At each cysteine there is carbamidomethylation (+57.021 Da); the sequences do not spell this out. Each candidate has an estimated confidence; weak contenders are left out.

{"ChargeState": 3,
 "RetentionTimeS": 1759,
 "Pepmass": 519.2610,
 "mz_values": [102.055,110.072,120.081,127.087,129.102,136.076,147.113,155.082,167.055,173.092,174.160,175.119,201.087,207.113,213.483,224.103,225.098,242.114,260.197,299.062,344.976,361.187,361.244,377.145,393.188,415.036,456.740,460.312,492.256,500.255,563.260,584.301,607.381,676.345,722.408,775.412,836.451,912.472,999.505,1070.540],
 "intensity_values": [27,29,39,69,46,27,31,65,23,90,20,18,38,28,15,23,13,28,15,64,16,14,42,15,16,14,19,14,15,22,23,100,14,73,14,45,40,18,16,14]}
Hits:
* GPSFPASHVIEVCR | almost certain
Monoisotopic mass: 1554.7613 Da
Mass error: -0.1 ppm
Matched intensity: 54%
Cleavages seen: 10 of 13
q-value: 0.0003
Measured neutral mass: 1554.761 Da
Order not shown by the fragments: G1-P2, E11-C13
Peak labels:
584.301  y10++
676.345  y5
127.087  a2
155.082  b2
775.412  y6
120.081  immonium F
110.072  immonium H
242.114  b3
102.055  immonium E
224.103  b3-H2O
563.260  y4
500.255  y8++
456.740  y7++
912.472  y7
175.119  y1
393.188  int PASH
999.505  y8
492.256  int PASHV
1070.540  y9
225.098  int SH

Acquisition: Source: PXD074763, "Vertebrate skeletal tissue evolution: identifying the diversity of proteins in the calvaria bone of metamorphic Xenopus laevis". Species: Xenopus laevis. Experimental condition: material: calvaria bone (frontoparietal); time: stage NF60 (metamorphic tadpole). Digestion: trypsin. Spectra were recorded on Q Exactive HF-X using HCD fragmentation.